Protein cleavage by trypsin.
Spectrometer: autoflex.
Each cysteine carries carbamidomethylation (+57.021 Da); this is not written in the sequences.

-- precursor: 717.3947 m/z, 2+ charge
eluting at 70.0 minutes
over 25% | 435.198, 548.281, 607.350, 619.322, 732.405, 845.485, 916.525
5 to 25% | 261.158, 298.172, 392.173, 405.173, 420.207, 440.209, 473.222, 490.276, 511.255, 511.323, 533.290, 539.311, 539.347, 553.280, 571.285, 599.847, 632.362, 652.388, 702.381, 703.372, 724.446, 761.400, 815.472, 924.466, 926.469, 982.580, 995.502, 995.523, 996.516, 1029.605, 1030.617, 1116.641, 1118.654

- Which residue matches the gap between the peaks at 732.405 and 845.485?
  Observed difference: 113.080. Matching residue: leucine or isoleucine (L/I). Residue mass: 113.084.

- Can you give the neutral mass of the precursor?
  Result 1432.775 Da; calc: (m/z − 1.00728) × 2.

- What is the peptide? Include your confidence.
  YGPSLAILALCQK (confidence 0.99)

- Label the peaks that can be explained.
    435.198 y3
  548.281 y4
  619.322 y5
  732.405 y6
  845.485 y7
  916.525 y8
  1029.605 y9
  1116.641 y10
  607.350 y11++
  405.173 b4
  702.381 b7
  815.472 b8
  571.285 b6-H2O
  1030.617 y9 isotope

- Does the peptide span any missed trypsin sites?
  Count: 0.

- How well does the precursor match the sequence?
  The computed m/z is 717.3947; the error is therefore 0.0 ppm.

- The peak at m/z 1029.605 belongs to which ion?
  The identity of the m/z 1029.605 peak is y9: the last 9 residues (LAILALCQK), charge 1+.